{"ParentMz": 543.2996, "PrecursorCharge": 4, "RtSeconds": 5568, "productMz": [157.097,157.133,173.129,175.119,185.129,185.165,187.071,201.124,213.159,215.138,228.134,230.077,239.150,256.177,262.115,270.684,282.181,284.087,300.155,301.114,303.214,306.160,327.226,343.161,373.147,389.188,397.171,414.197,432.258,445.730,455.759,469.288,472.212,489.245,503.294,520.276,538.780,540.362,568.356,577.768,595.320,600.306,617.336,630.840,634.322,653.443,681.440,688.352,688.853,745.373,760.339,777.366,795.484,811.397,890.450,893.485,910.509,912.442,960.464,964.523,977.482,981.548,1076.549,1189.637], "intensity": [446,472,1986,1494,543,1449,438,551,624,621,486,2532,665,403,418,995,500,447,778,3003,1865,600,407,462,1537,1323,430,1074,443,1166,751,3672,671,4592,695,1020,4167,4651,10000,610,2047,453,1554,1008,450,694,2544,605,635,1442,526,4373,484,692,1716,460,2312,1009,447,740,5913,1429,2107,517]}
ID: VRVNVLNDALVSIC[+57.0215]NAEKR
Assignment confidence: 99%
Formula: C91H160N30O29S
Monoisotopic mass: 2169.1688 Da
Mass error: +0.2 ppm
Intensity explained: 88%
Protein: 40S ribosomal protein S15a (NEMVEDRAFT_v1g159589, A7RJV0)
Protein's organism: Nematostella vectensis
Precursor neutral mass: 2169.169 Da
Order not shown by the fragments: V1-R2, V3-N4
Fragment ions: 175.119 y1, 303.214 y2, 432.258 y3, 503.294 y4, 617.336 y5, 777.366 y6, 389.188 y6^2+, 890.450 y7, 445.730 y7^2+, 977.482 y8, 489.245 y8^2+, 1076.549 y9, 538.780 y9^2+, 1189.637 y10, 595.320 y10^2+, 630.840 y11^2+, 688.352 y12^2+, 745.373 y13^2+, 256.177 b2, 469.288 b4, 568.356 b5, 681.440 b6, 795.484 b7, 910.509 b8, 455.759 b8^2+, 981.548 b9, 600.306 y5-NH3, 760.339 y6-NH3, 960.464 y8-NH3, 239.150 b2-NH3, 893.485 b8-NH3, 964.523 b9-NH3, 540.362 a5, 653.443 a6, 157.133 internal AL-CO, 173.129 internal SI-CO, 185.129 internal AL, 185.165 internal VL-CO, 187.071 internal DA, 201.124 internal SI, 213.159 internal VL, 228.134 internal LN, 230.077 internal ND, 300.155 internal DAL, 301.114 internal NDA, 343.161 internal LND, 414.197 internal LNDA, 688.853 y12^2+ isotope

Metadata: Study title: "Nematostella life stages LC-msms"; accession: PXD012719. The sample originates from Nematostella vectensis. Digestion was done with trypsin. These are HCD spectra acquired on Q Exactive.